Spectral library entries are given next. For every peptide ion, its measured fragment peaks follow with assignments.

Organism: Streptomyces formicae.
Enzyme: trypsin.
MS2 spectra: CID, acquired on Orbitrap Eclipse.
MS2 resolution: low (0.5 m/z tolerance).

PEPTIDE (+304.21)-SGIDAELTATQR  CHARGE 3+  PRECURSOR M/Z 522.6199
303.2 71 y2
310.0 41
316.1 24
336.1 42
339.2 30
345.1 61
374.7 88 b5++
375.2 36
400.7 49
404.2 291 y3
405.3 29 y3 iso1
409.7 34 y7++
436.2 30
439.2 410 b6++
439.8 44
449.7 360
451.3 42
456.5 31
457.3 119 y4-H2O
459.2 34
475.3 318 y4
476.2 52 y4 iso1
485.3 999
486.9 32
493.8 114 y9-H2O++
495.3 59
495.8 654 b7++
496.3 192
501.8 25
504.3 46
505.3 105
510.7 432
513.1 34
513.7 59
514.2 28
516.6 243 precursor-H2O+++
537.3 78
546.3 466 b8++
546.9 170
558.2 108 y5-H2O
559.3 39
562.4 65 b3
572.2 27
572.8 428 b9-H2O++
573.3 121
576.3 459 y5
577.3 74 y5 iso1
581.8 56
623.3 45
632.3 109 b10++
632.8 88
671.4 76
672.4 28
677.3 55 b4
677.6 24
689.4 90 y6
690.3 30 y6 iso1
696.4 23 b11++
735.4 102
748.4 74 b5
800.5 38
877.4 223 b6
878.4 49 b6 iso1
898.4 148
Confidence: almost certain, 99%